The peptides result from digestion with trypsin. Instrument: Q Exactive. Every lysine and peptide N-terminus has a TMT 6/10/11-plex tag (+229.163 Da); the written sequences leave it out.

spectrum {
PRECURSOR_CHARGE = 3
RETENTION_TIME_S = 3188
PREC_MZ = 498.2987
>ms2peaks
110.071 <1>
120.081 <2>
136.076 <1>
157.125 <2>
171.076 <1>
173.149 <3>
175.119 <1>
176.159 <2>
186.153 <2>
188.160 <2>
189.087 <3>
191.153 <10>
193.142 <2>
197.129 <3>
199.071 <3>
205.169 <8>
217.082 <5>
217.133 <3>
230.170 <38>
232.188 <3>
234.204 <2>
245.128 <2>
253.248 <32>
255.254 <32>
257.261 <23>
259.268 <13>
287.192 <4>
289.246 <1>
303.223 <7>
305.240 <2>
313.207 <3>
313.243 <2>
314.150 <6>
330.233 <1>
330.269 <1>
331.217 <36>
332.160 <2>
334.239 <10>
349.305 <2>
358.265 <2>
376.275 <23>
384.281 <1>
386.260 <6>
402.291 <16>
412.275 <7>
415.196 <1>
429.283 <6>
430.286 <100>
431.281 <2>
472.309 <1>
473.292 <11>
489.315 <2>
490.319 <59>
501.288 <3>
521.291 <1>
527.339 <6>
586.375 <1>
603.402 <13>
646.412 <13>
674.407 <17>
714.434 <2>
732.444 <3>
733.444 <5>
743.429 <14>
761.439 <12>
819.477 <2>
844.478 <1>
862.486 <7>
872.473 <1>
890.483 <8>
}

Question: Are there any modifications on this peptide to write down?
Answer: No, none to report.

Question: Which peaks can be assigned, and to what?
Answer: 376.275 [y1], 490.319 [y2], 603.402 [y3], 732.444 [y4], 819.477 [y5], 331.217 [b1], 430.286 [b2], 527.339 [b3], 674.407 [b4], 761.439 [b5], 890.483 [b6], 358.265 [y1-H2O], 472.309 [y2-H2O], 473.292 [y2-NH3], 586.375 [y3-NH3], 714.434 [y4-H2O], 412.275 [b2-H2O], 743.429 [b5-H2O], 872.473 [b6-H2O], 303.223 [a1], 402.291 [a2], 646.412 [a4], 733.444 [a5], 862.486 [a6], 189.087 [internal SE-CO], 197.129 [internal VP], 199.071 [internal SE-H2O], 217.082 [internal SE], 217.133 [internal PF-CO], 245.128 [internal PF], 314.150 [internal PFS-H2O], 332.160 [internal PFS], 120.081 [immonium F], 230.170 [cleaved tag]

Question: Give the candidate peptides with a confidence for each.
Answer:
#1 TVPFSEINK, probability 99%